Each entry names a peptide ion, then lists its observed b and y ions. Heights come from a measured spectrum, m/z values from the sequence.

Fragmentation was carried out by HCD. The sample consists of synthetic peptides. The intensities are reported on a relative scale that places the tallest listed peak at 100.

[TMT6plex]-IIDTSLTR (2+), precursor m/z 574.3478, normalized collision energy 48
- 175.12 | 100 = y1
- 276.17 | 15 = y2
- 343.25 | 70 = b1
- 389.25 | 7 = y3
- 403.22 | 4 = y7^2
- 456.34 | 28 = b2
- 476.28 | 9 = y4
- 571.37 | 74 = b3
- 577.33 | 76 = y5
- 672.41 | 27 = b4
- 692.36 | 8 = y6
- 759.45 | 20 = b5
- 805.44 | 8 = y7
- 872.53 | 1 = b6

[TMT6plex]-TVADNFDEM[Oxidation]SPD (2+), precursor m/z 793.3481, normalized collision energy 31
- 231.10 | 100 = y2
- 318.13 | 24 = y3
- 331.22 | 5 = b1
- 430.29 | 9 = b2
- 501.32 | 7 = b3
- 616.35 | 19 = b4
- 730.39 | 20 = b5
- 877.46 | 15 = b6
- 992.49 | 26 = b7
- 1121.53 | 23 = b8
- 1268.57 | 12 = b9
- 1355.60 | 9 = b10

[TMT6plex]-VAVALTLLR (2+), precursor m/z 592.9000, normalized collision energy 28
- 175.12 | 88 = y1
- 329.24 | 91 = b1
- 400.28 | 32 = b2
- 401.29 | 10 = y3
- 499.34 | 26 = b3
- 502.33 | 12 = y4
- 570.38 | 21 = b4
- 683.47 | 23 = b5
- 686.46 | 28 = y6
- 784.51 | 31 = b6
- 785.52 | 33 = y7
- 856.56 | 100 = y8
- 897.60 | 30 = b7
- 1010.68 | 28 = b8

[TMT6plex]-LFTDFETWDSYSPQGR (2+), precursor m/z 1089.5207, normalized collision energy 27
- 175.12 | 10 = y1
- 232.14 | 3 = y2
- 343.25 | 50 = b1
- 360.20 | 1 = y3
- 457.25 | 19 = y4
- 490.32 | 24 = b2
- 544.28 | 10 = y5
- 591.37 | 13 = b3
- 706.40 | 72 = b4
- 794.38 | 100 = y7
- 853.47 | 11 = b5
- 909.41 | 13 = y8
- 982.51 | 30 = b6
- 1083.56 | 15 = b7
- 1095.49 | 12 = y9
- 1196.53 | 24 = y10
- 1269.64 | 6 = b8
- 1325.58 | 11 = y11
- 1384.66 | 52 = b9
- 1472.64 | 52 = y12
- 1587.67 | 11 = y13
- 1634.76 | 7 = b11
- 1688.72 | 17 = y14
- 1721.79 | 10 = b12
- 1835.79 | 22 = y15

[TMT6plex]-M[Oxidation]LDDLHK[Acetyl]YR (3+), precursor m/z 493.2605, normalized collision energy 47
- 175.12 | 49 = y1
- 323.18 | 52 = y4^2
- 338.18 | 46 = y2
- 377.21 | 15 = b1
- 379.72 | 2 = y5^2
- 490.29 | 5 = b2
- 508.29 | 100 = y3
- 605.32 | 3 = b3
- 645.35 | 35 = y4
- 720.34 | 7 = b4
- 758.43 | 4 = y5
- 873.46 | 2 = y6
- 988.48 | 1 = y7

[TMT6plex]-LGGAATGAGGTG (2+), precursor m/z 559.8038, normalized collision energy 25
- 177.09 | 30 = y2
- 234.11 | 12 = y3
- 419.19 | 10 = y6
- 520.24 | 13 = y7
- 599.37 | 42 = b5
- 700.42 | 49 = b6
- 757.44 | 39 = b7
- 828.48 | 100 = b8
- 885.50 | 51 = b9
- 942.52 | 53 = b10

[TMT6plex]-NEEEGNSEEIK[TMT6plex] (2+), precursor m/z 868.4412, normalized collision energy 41
- 344.21 | 51 = b1
- 376.28 | 100 = y1
- 473.26 | 68 = b2
- 489.36 | 49 = y2
- 602.30 | 45 = b3
- 618.40 | 30 = y3
- 731.34 | 45 = b4
- 788.36 | 11 = b5
- 902.41 | 16 = b6
- 989.44 | 11 = b7
- 1005.54 | 14 = y7
- 1118.48 | 17 = b8
- 1247.52 | 53 = b9
- 1360.61 | 13 = b10

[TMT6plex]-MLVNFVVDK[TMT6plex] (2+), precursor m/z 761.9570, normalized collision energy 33
- 361.21 | 46 = b1
- 376.28 | 100 = y1
- 474.29 | 47 = b2
- 491.30 | 23 = y2
- 573.36 | 36 = b3
- 590.37 | 23 = y3
- 687.41 | 17 = b4
- 689.44 | 15 = y4
- 834.47 | 13 = b5
- 836.51 | 8 = y5
- 933.54 | 10 = b6
- 950.55 | 16 = y6
- 1032.61 | 5 = b7
- 1049.62 | 9 = y7
- 1147.64 | 13 = b8
- 1162.70 | 8 = y8

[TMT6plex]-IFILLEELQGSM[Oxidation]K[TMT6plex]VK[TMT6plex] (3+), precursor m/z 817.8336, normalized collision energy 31
- 343.25 | 100 = b1
- 376.28 | 67 = y1
- 416.80 | 16 = y3^2
- 475.34 | 19 = y2
- 490.32 | 57 = b2
- 533.84 | 15 = y5^2
- 562.35 | 38 = y6^2
- 603.41 | 63 = b3
- 626.38 | 34 = y7^2
- 682.92 | 40 = y8^2
- 716.49 | 72 = b4
- 747.44 | 35 = y9^2
- 811.96 | 36 = y10^2
- 829.57 | 48 = b5
- 832.60 | 11 = y3
- 868.51 | 45 = y11^2
- 925.05 | 55 = y12^2
- 958.62 | 44 = b6
- 981.59 | 35 = y13^2
- 989.08 | 16 = b13^2
- 1038.61 | 37 = b14^2
- 1055.12 | 100 = y14^2
- 1066.67 | 7 = y5
- 1087.66 | 62 = b7
- 1123.69 | 33 = y6
- 1200.74 | 28 = b8
- 1251.75 | 12 = y7
- 1328.80 | 19 = b9
- 1364.83 | 2 = y8
- 1385.82 | 5 = b10
- 1472.86 | 4 = b11

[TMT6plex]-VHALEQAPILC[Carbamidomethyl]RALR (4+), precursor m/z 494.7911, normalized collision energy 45
- 175.12 | 38 = y1
- 233.65 | 75 = b2^2
- 269.17 | 23 = b3^2
- 288.20 | 3 = y2
- 325.71 | 6 = b4^2
- 329.24 | 88 = b1
- 338.19 | 2 = y5^2
- 359.24 | 10 = y3
- 390.23 | 6 = b5^2
- 394.73 | 7 = y6^2
- 451.27 | 5 = y7^2
- 454.26 | 2 = b6^2
- 466.30 | 100 = b2
- 499.80 | 22 = y8^2
- 515.34 | 2 = y4
- 535.32 | 9 = y9^2
- 537.33 | 42 = b3
- 599.35 | 5 = y10^2
- 650.42 | 7 = b4
- 663.87 | 5 = y11^2
- 675.37 | 2 = y5
- 720.41 | 1 = y12^2
- 779.46 | 5 = b5
- 788.46 | 1 = y6
- 998.59 | 2 = y8

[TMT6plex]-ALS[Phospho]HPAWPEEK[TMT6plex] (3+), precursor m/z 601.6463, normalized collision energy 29
- 301.21 | 2 = b1
- 359.68 | 9 = b4^2
- 366.21 | 28 = y4^2
- 376.28 | 18 = y1
- 408.20 | 6 = b5^2
- 414.29 | 5 = b2
- 443.72 | 30 = b6^2
- 459.25 | 11 = y5^2
- 505.32 | 15 = y2
- 536.76 | 9 = b7^2
- 543.30 | 8 = y7^2
- 634.36 | 13 = y3
- 718.35 | 3 = b4
- 731.41 | 100 = y4
- 886.44 | 2 = b6
- 917.49 | 16 = y5
- 988.53 | 2 = y6
- 1072.52 | 1 = b7

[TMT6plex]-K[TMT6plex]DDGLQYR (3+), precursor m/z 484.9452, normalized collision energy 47
- 175.12 | 89 = y1
- 294.22 | 6 = b1^2
- 338.18 | 15 = y2
- 351.73 | 33 = b2^2
- 409.24 | 100 = b3^2
- 437.76 | 83 = b4^2
- 466.24 | 10 = y3
- 494.30 | 21 = b5^2
- 558.33 | 7 = b6^2
- 579.32 | 4 = y4
- 636.35 | 100 = y5
- 751.37 | 31 = y6
- 817.48 | 4 = b3
- 866.40 | 10 = y7
- 874.50 | 4 = b4